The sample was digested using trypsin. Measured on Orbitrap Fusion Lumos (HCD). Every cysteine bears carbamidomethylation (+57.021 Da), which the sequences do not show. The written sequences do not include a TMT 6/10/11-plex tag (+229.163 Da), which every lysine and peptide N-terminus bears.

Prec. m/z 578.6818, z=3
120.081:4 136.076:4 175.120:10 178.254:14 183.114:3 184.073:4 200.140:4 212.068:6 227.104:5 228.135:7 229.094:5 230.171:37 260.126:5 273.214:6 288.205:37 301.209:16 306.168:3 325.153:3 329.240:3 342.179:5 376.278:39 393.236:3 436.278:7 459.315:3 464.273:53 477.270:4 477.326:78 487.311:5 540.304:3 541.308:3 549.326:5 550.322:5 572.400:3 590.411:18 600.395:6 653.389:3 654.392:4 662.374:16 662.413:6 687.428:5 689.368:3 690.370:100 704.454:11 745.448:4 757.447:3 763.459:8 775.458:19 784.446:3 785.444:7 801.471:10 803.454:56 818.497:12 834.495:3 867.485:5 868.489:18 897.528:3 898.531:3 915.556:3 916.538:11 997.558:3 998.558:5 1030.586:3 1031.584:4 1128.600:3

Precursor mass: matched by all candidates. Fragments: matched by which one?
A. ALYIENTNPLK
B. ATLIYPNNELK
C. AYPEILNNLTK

C, AYPEILNNLTK. Ion matches (b and y): 3 for A, 2 for B and 11 for C.

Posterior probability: 0.99
Peak assignments: 376.28 y1+, 477.33 y2+, 590.41 y3+, 704.45 y4+, 818.50 y5+, 301.21 b1+, 464.27 b2+, 690.37 b4+, 803.45 b5+, 916.54 b6+, 1030.59 b7+, 459.32 y2-H2O+, 572.40 y3-H2O+, 687.43 y4-NH3+, 801.47 y5-NH3+, 785.44 b5-H2O+, 898.53 b6-H2O+, 273.21 a1+, 436.28 a2+, 662.37 a4+, 775.46 a5+, 200.14 int. LN-CO, 227.10 int. PE, 228.14 int. LN, 229.09 int. NN, 342.18 int. LNN, 136.08 Imm-Y, 230.17 whole tag, 1031.58 b7+ isotope